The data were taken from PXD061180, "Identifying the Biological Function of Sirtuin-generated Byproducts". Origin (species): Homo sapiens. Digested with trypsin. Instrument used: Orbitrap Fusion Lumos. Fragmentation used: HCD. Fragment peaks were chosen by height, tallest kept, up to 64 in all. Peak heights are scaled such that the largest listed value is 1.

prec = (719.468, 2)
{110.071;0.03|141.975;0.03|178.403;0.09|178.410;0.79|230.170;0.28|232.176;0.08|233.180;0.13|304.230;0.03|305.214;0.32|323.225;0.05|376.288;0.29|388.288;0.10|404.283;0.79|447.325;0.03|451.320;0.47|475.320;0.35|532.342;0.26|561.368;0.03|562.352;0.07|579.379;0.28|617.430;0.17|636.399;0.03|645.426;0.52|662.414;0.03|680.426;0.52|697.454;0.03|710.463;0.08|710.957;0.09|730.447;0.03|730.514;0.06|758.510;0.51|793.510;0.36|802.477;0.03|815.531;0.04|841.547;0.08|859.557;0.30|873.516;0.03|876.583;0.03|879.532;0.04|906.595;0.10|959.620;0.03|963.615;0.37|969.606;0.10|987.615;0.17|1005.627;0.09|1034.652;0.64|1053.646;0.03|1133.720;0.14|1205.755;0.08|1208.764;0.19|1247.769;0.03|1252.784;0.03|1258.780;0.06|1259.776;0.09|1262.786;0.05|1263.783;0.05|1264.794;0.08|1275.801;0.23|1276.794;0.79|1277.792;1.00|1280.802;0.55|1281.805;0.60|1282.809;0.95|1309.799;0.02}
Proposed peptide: [TMTpro]-VAGLLTQK[TMTpro] (near certain)
Share of listed intensity explained: 50%
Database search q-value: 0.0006
Species: Homo sapiens
Observed mass: 1436.921 Da
Peaks accounted for:
{110.071;0.03 [?]|141.975;0.03 [?]|178.403;0.09 [?]|178.410;0.79 [?]|230.170;0.28 [?]|232.176;0.08 [?]|233.180;0.13 [?]|304.230;0.03 [?]|305.214;0.32 [tag ion]|323.225;0.05 [?]|376.288;0.29 [a1]|388.288;0.10 [?]|404.283;0.79 [b1]|447.325;0.03 [a2]|451.320;0.47 [y1]|475.320;0.35 [b2]|532.342;0.26 [b3]|561.368;0.03 [y2-H2O]|562.352;0.07 [y2-NH3]|579.379;0.28 [y2]|617.430;0.17 [a4]|636.399;0.03 [?]|645.426;0.52 [b4]|662.414;0.03 [y3-H2O]|680.426;0.52 [y3]|697.454;0.03 [?]|710.463;0.08 [precursor-H2O 2+]|710.957;0.09 [precursor-NH3 2+]|730.447;0.03 [?]|730.514;0.06 [a5]|758.510;0.51 [b5]|793.510;0.36 [y4]|802.477;0.03 [?]|815.531;0.04 [?]|841.547;0.08 [b6-H2O]|859.557;0.30 [b6]|873.516;0.03 [?]|876.583;0.03 [?]|879.532;0.04 [?]|906.595;0.10 [y5]|959.620;0.03 [a7]|963.615;0.37 [y6]|969.606;0.10 [b7-H2O]|987.615;0.17 [b7]|1005.627;0.09 [?]|1034.652;0.64 [y7]|1053.646;0.03 [?]|1133.720;0.14 [?]|1205.755;0.08 [?]|1208.764;0.19 [?]|1247.769;0.03 [?]|1252.784;0.03 [?]|1258.780;0.06 [?]|1259.776;0.09 [?]|1262.786;0.05 [?]|1263.783;0.05 [?]|1264.794;0.08 [?]|1275.801;0.23 [?]|1276.794;0.79 [?]|1277.792;1.00 [?]|1280.802;0.55 [?]|1281.805;0.60 [?]|1282.809;0.95 [?]|1309.799;0.02 [?]}